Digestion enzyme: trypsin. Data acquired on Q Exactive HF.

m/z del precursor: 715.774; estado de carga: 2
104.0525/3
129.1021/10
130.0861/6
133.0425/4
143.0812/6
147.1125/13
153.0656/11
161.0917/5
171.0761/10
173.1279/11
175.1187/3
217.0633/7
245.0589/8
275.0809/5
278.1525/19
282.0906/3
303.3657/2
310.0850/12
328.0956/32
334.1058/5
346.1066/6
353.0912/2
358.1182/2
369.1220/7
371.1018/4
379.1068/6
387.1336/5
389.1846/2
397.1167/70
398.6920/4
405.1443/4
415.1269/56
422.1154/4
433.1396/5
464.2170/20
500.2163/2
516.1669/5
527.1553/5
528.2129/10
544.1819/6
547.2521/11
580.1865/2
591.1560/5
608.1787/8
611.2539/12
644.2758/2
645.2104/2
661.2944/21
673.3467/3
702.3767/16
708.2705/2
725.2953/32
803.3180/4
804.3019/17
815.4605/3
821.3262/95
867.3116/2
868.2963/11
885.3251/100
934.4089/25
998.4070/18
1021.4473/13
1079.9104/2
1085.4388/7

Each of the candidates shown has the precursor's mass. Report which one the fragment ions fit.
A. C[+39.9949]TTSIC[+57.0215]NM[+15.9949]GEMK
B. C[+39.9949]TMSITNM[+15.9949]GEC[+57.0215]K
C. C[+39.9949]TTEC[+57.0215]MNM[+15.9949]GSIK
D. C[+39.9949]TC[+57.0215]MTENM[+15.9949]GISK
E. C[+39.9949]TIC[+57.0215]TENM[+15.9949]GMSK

Answer: A (C[+39.9949]TTSIC[+57.0215]NM[+15.9949]GEMK). Per candidate, the matched b and y ions number 12 for A, 3 for B, 6 for C, 3 for D and 3 for E.

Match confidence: 90%
Fragment ions: 104.0525 is Imm-M | 129.1021 is y_1-H2O+ | 130.0861 is y_1-NH3+ | 133.0425 is Imm-C(cam) | 147.1125 is y_1+ | 217.0633 is a_2+ | 245.0589 is b_2+ | 275.0809 is int. C[+57.0215]N | 278.1525 is y_2+ | 328.0956 is b_3-H2O+ | 334.1058 is int. M[+15.9949]GE | 346.1066 is b_3+ | 389.1846 is y_3-H2O+ | 405.1443 is a_4+ | 415.1269 is b_4-H2O+ | 422.1154 is int. C[+57.0215]NM[+15.9949] | 433.1396 is b_4+ | 464.2170 is y_4+ | 528.2129 is b_5-H2O+ | 547.2521 is y_5-CH4SO+ | 611.2539 is y_5+ | 644.2758 is y_11++ | 661.2944 is y_6-CH4SO+ | 708.2705 is y_6-NH3+ | 725.2953 is y_6+ | 821.3262 is y_7-CH4SO+ | 867.3116 is y_7-H2O+ | 868.2963 is y_7-NH3+ | 885.3251 is y_7+ | 934.4089 is y_8-CH4SO+ | 998.4070 is y_8+ | 1021.4473 is y_9-CH4SO+ | 1085.4388 is y_9+